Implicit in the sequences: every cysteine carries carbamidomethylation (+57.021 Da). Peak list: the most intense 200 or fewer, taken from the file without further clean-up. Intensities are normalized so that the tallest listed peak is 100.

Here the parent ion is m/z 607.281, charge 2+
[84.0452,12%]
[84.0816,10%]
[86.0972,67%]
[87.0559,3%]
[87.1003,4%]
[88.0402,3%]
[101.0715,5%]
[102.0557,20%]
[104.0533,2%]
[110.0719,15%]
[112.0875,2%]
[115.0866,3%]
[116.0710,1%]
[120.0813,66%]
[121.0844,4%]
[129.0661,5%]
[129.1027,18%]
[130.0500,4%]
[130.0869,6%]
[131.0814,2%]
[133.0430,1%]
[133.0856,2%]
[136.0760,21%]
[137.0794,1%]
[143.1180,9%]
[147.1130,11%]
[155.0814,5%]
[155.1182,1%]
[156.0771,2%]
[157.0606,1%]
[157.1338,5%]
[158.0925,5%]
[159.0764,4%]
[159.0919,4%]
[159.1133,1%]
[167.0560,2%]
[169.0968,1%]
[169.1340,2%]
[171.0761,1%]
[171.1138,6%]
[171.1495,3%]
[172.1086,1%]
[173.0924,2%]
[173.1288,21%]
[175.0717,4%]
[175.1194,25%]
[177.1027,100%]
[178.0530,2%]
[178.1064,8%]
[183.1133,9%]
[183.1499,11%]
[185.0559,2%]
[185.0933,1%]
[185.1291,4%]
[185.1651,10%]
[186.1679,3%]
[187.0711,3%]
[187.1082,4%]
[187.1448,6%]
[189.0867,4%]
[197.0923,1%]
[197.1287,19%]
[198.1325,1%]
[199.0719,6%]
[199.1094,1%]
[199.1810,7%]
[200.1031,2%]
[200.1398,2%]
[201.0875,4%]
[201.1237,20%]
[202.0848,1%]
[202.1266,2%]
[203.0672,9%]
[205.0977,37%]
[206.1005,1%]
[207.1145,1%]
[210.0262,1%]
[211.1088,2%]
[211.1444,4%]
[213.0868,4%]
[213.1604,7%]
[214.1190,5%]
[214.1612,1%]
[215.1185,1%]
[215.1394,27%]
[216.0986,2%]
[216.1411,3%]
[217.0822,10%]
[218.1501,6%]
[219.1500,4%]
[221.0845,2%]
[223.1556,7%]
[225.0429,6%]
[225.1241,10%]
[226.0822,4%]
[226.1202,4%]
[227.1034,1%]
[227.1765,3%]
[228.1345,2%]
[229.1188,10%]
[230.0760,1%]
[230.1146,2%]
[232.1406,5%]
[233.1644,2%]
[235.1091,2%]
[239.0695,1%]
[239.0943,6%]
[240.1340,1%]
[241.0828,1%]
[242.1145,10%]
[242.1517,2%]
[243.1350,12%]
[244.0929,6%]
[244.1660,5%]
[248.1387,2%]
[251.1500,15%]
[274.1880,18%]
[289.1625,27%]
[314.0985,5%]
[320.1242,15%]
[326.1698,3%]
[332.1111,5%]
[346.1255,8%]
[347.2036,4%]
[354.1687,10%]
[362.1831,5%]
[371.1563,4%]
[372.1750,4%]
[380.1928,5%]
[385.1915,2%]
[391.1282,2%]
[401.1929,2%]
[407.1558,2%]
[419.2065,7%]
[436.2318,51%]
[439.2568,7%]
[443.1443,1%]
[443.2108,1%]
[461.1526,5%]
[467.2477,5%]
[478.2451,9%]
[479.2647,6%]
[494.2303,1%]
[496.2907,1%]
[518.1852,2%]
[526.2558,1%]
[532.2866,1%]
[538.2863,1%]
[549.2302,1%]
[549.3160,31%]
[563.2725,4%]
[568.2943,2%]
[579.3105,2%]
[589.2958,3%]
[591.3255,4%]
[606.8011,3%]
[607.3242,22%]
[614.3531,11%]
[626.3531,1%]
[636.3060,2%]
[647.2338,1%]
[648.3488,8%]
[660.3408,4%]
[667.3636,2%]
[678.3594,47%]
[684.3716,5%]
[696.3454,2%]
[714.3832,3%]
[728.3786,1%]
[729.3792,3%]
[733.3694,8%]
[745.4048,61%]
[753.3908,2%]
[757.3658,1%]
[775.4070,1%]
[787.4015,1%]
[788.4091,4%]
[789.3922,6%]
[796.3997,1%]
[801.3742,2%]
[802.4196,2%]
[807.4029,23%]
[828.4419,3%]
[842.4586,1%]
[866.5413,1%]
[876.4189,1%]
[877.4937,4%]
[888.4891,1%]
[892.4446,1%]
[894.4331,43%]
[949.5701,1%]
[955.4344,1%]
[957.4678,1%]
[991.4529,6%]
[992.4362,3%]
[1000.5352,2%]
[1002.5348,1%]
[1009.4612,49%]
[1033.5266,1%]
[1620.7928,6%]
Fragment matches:
* 84.0452 = immonium E-H2O
* 86.0972 = immonium L/I
* 87.1003 = immonium L/I isotope
* 88.0402 = immonium D
* 102.0557 = immonium E
* 112.0875 = immonium R-NH3
* 120.0813 = immonium F
* 121.0844 = immonium F isotope
* 158.0925 = y1-NH3
* 175.0717 = internal-DS-CO
* 175.1194 = y1
* 177.1027 = a2
* 178.1064 = a2 isotope
* 185.0559 = internal-DS-H2O
* 189.0867 = internal-SE-CO
* 199.0719 = internal-SE-H2O
* 203.0672 = internal-DS
* 205.0977 = b2
* 206.1005 = b2 isotope
* 215.1394 = internal-EI-CO
* 216.1411 = internal-EI-CO isotope
* 217.0822 = internal-SE
* 225.1241 = internal-EI-H2O
* 232.1406 = y2
* 243.1350 = internal-EI
* 289.1625 = y3
* 314.0985 = internal-DSE-H2O
* 320.1242 = b3
* 332.1111 = internal-DSE
* 346.1255 = internal-SEE
* 354.1687 = internal-EEI-H2O
* 372.1750 = internal-EEI
* 407.1558 = b4
* 419.2065 = y4-NH3
* 436.2318 = y4
* 461.1526 = internal-DSEE
* 518.1852 = b5-H2O
* 532.2866 = y5-NH3
* 549.3160 = y5
* 647.2338 = b6-H2O
* 678.3594 = y6
* 789.3922 = y7-H2O
* 807.4029 = y7
* 876.4189 = y8-H2O
* 894.4331 = y8
* 991.4529 = y9-H2O
* 992.4362 = y9-NH3
* 1009.4612 = y9
Putative peptide: GFDSEEIFGGR [0.99]
Mods: none
Calculated mass: 1212.5411 Da
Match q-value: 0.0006
Neutral mass: 1212.547 Da
Residues the ladder does not order: G1-F2

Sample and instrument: This one is from Sordaria macrospora. Recorded for this sample: material: mycelium; medium: Sordaria Westergaard's medium with 50 nM biotin and 40 mg/L arginine; time: 4 days growth; treatment: biotin boost 10 µM, 30 min; extract: biotin affinity purification (Strep-Tactin). Proteins were digested with trypsin. Spectra were acquired on Q Exactive HF. Fragments with a clear isotope pattern were recalculated as singly charged ions.